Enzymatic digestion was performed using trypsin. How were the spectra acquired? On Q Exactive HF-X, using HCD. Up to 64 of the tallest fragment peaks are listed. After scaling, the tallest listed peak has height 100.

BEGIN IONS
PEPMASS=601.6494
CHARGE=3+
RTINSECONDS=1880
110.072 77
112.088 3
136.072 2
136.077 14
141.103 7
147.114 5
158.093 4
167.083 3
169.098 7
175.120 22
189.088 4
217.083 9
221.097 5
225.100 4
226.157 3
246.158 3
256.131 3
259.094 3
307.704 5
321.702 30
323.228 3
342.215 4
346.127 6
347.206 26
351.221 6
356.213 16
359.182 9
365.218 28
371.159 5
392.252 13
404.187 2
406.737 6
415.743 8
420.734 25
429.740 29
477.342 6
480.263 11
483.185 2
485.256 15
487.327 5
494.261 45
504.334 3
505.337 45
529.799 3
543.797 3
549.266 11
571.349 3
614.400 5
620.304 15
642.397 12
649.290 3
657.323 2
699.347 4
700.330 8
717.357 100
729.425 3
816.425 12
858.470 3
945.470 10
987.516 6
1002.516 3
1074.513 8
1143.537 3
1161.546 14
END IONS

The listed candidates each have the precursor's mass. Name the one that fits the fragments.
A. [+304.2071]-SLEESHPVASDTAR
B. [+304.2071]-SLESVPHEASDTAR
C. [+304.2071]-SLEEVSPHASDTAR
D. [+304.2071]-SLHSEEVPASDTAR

Answer: D

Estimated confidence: 0.99
Peak identities: 110.072: H immonium, 112.088: R-NH3 immonium, 141.103: internal-PA-CO, 158.093: y1-NH3, 169.098: internal-PA, 175.120: y1, 189.088: internal-SE-CO, 217.083: internal-SE, 225.100: internal-HS, 246.158: y2, 256.131: internal-PAS, 259.094: internal-EE, 321.702: b3++, 346.127: internal-SEE, 347.206: y3, 356.213: b4-H2O++, 359.182: y7++, 365.218: b4++, 371.159: internal-PASD, 392.252: b1, 420.734: b5-H2O++, 429.740: b5++, 477.342: a2, 483.185: internal-HSEE, 485.256: b6-H2O++, 487.327: b2-H2O, 494.261: b6++, 505.337: b2, 543.797: b7++, 549.266: y5, 614.400: a3, 620.304: y6, 642.397: b3, 699.347: y7-H2O, 700.330: y7-NH3, 717.357: y7, 729.425: b4, 816.425: y8, 858.470: b5, 945.470: y9, 987.516: b6, 1074.513: y10, 1143.537: y11-H2O, 1161.546: y11